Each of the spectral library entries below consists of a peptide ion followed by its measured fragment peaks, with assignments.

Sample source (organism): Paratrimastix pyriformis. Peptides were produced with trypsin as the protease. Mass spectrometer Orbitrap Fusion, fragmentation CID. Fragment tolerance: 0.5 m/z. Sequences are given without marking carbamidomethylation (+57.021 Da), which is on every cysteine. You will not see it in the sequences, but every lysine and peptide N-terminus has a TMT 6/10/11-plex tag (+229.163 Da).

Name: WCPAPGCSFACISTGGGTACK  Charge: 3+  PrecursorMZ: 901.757
525.7 12
536.3 43 y2
537.3 13 y2 isotope
576.2 23 b2
607.3 27 y3
608.4 18
637.9 13
682.2 21 b10^2
682.9 13
690.3 10 y4-H2O
708.2 14 y4
716.7 11
744.3 100 b4
745.3 35 b4 isotope
746.2 13
747.3 12
762.2 10 b11^2
763.0 18
764.6 9
765.4 21 y5
766.2 14 y5 isotope
773.7 40
780.1 12 y13^2
785.6 11
795.2 10
798.1 10
805.3 20
819.3 12 b12^2
822.2 36 y6
823.3 21 y6 isotope
838.4 14
853.5 14 b13-H2O^2
854.1 15
861.5 14
862.6 14
875.0 16
879.5 34 y7
881.0 36
881.8 14
884.1 38
887.0 12
889.9 42
890.8 13
894.0 11
932.9 23
962.5 18 y8-H2O
971.2 15
972.2 10
978.0 19
980.4 22 y8
981.3 19
998.9 17 b17^2
1031.6 18
1049.4 33 b18^2 or y9-H2O
1050.5 10
1058.6 14 b7
1064.8 12 y19^2
1075.3 17
1076.0 62
1142.6 9
1146.5 10
1363.7 10 b10
1364.6 10 b10 isotope
1637.4 10
Estimated probability: 0.99

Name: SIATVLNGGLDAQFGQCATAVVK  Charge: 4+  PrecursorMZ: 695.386
376.3 49 y1
377.3 9 y1 isotope
474.3 6
475.3 77 y2
476.4 12 y2 isotope
493.5 8 b8^2
521.9 17 b9^2
543.3 10
565.0 5
565.7 5
570.2 7
572.8 6
574.4 44 y3
575.4 7 y3 isotope
578.6 24
584.4 5 b4-H2O
602.3 6 b4
627.4 5
634.4 19
635.2 8
636.2 9 b11^2
640.7 7
642.2 6
643.2 14
645.6 18 y4
646.7 7 y4 isotope
648.8 6
655.2 15
656.5 5
662.8 6
670.4 5
671.5 21 b12^2
678.9 5
683.9 27
686.5 19
701.5 11 b5
706.1 22
712.4 10
716.7 9
717.9 8
719.4 7 y11^2
723.6 7
724.2 11
727.5 5
729.8 100
730.5 7
735.7 22 b13^2
746.2 7
754.9 5 y12^2
763.4 8
768.8 79
769.6 13
770.5 5
782.4 13
801.9 68
803.8 6
809.1 44 b14^2
812.9 5
814.5 8 b6
837.6 6 b15^2
838.4 5
928.5 5
982.4 7
1094.3 8
Estimated probability: 0.99